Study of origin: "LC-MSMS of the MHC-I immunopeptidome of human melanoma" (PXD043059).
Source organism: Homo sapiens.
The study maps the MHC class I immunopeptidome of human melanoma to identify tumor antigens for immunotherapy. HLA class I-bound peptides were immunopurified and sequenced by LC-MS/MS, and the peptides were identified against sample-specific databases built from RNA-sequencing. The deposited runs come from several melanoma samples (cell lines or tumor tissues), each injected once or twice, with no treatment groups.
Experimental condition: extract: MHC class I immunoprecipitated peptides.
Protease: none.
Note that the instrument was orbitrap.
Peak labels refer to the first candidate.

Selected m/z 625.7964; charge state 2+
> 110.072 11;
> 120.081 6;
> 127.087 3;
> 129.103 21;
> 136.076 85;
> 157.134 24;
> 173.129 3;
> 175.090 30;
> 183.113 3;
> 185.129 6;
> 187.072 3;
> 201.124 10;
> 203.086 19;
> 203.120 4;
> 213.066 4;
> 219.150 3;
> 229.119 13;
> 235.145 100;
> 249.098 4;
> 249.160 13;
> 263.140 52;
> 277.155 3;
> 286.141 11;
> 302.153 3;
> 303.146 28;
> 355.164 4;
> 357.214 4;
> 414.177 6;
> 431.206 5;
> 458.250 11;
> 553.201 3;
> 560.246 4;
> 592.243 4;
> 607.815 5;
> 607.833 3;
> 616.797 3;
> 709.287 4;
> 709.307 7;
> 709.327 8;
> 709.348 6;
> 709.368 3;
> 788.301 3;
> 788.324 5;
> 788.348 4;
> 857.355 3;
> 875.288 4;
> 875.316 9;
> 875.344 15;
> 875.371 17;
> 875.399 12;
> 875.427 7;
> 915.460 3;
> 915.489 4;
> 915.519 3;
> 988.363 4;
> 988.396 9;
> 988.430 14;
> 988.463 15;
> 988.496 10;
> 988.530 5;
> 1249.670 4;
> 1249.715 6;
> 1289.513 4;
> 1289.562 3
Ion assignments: 303.146 y2 +HF | 431.206 y3 +Q | 560.246 y4 +E | 788.324 y6 +NN | 875.371 y7 +S | 988.463 y8 +L | 263.140 b2 +VY | 414.177 y3-NH3 | 857.355 y7-H2O | 235.145 a2 | 616.797 precursor-H2O^2 | 173.129 internal LS-CO | 183.113 internal LS-H2O | 201.124 internal LS | 249.160 internal YL-CO | 277.155 internal YL | 110.072 H immonium | 120.081 F immonium | 136.076 Y immonium
First choice: VYLSNNEQHF, probability 99%
PTMs: none; Formula: C56H79N15O18; Calculated monoisotopic mass: 1249.5728 Da; Share of listed intensity explained: 53%; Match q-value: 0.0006